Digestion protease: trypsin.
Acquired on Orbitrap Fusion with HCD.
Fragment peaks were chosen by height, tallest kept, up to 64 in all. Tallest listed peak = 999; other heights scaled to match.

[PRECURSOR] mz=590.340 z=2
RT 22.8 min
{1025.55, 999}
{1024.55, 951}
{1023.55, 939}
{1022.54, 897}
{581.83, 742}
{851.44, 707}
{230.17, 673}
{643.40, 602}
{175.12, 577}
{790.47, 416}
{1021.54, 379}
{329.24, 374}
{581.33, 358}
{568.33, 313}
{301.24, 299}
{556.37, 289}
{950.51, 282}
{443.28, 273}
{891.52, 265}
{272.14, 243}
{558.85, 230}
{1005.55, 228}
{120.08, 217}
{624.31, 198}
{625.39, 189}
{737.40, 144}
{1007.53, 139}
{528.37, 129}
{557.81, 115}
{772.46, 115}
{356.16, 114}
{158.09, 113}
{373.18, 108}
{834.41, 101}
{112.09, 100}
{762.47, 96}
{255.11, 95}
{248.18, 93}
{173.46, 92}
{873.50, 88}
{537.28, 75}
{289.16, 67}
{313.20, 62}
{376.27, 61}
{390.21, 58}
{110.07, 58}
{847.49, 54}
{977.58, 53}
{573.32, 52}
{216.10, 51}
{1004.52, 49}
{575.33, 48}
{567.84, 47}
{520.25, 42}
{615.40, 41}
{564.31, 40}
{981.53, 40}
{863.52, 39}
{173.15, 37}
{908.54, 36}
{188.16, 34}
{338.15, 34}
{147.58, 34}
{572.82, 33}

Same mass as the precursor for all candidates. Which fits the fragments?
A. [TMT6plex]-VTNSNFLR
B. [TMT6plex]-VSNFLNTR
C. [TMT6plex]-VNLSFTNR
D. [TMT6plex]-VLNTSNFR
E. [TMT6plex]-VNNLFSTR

C

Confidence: high, 99%
Marked peaks: 112.09 imm(R-NH3); 120.08 imm(F); 158.09 y1-NH3+; 175.12 y1+; 216.10 internal TN; 230.17 whole tag; 272.14 y2-NH3+; 289.16 y2+; 301.24 a1+; 329.24 b1+; 373.18 y3-NH3+; 390.21 y3+; 443.28 b2+; 520.25 y4-NH3+; 528.37 a3+; 537.28 y4+; 556.37 b3+; 581.33 precursor-H2O++; 581.83 precursor-NH3++; 615.40 a4+; 624.31 y5+; 625.39 b4-H2O+; 643.40 b4+; 737.40 y6+; 762.47 a5+; 772.46 b5-H2O+; 790.47 b5+; 834.41 y7-NH3+; 851.44 y7+; 863.52 a6+; 873.50 b6-H2O+; 891.52 b6+; 1005.55 b7+